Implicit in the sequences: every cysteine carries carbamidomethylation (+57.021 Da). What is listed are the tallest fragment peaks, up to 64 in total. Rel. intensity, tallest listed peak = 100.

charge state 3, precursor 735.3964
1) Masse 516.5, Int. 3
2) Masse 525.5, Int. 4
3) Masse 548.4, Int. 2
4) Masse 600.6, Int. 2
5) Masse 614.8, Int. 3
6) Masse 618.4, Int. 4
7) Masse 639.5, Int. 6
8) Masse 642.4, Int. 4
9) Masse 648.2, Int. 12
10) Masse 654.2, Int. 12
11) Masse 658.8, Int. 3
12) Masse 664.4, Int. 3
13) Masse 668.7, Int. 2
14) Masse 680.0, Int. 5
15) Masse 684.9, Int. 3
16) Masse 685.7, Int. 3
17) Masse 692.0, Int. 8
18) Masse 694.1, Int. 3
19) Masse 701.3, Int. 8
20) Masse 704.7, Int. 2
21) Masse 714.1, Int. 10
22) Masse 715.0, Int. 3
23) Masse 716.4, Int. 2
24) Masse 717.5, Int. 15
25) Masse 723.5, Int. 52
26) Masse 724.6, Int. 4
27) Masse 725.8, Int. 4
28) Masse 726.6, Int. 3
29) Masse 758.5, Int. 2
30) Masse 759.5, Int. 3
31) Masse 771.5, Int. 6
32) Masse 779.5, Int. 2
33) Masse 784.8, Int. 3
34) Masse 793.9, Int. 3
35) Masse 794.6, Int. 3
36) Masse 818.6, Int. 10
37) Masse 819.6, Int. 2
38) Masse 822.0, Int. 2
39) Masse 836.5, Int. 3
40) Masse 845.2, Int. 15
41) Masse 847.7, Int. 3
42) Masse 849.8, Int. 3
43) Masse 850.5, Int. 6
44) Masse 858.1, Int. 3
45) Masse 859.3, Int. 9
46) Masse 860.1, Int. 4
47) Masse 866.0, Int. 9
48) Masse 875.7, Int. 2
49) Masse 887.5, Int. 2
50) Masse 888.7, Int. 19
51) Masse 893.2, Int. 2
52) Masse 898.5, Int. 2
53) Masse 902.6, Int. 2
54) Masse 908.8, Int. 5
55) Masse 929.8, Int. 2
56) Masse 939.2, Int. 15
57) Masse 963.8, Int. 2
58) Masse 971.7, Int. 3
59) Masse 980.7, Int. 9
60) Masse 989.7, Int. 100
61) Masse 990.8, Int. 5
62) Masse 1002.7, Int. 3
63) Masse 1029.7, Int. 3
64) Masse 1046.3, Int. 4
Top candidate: ILTTSFDVVHSWTVPAFGVK
Reliability: 0.99
Modified residues: none
Formula: C105H158N24O28
Monoisotopic mass: 2203.1677 Da
Intensity explained: 41%
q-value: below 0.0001
Protein: Cytochrome c oxidase subunit 2 (COX2, A0A0G2R561)
Peak assignments:
989.7: y18^2+
888.7: y16^2+
939.2: y17^2+
717.5: y7
845.2: y15^2+
714.1: y13^2+
818.6: y8
618.4: y6
819.6: y8 isotope

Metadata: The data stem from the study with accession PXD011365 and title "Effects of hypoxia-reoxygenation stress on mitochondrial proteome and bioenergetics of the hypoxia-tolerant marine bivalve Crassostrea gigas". The sample is from Magallana gigas. Experimental condition: material: gill mitochondria; extract: phosphoprotein-enriched mitochondrial proteins. The protease here was trypsin. Fragment m/z values are accurate only to about 0.5.